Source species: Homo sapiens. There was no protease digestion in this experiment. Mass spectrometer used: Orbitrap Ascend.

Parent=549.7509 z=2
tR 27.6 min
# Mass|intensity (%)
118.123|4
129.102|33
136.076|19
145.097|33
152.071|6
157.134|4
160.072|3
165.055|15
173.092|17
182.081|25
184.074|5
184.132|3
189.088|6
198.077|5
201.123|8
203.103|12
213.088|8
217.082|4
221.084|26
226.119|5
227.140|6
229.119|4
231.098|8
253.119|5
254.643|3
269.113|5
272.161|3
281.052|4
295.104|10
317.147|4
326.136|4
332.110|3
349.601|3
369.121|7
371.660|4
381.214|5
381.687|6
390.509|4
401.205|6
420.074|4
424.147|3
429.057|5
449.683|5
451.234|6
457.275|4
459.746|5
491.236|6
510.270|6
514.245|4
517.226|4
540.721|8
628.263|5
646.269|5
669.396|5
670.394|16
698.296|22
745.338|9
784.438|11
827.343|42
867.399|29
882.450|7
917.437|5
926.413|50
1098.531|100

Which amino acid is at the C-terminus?
Y, that is, tyrosine.

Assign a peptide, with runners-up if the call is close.
  TAVEDSDKAY	99%

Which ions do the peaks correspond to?
926.413 y8; 827.343 y7; 145.097 a2; 182.081 y1; 698.296 y6; 136.076 imm(Y); 173.092 b2; 401.205 b4; 381.214 y3; 253.119 y2; 332.110 int(EDS); 272.161 b3

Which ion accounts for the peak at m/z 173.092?
The m/z 173.092 peak is b2, meaning the first 2 residues (TA), charge 1+.

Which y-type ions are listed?
y1, y2, y3, y6, y7 and y8.

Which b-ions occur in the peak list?
b2, b3 and b4.

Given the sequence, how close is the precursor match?
That is an error of -0.4 ppm, since the calculated m/z is 549.7511.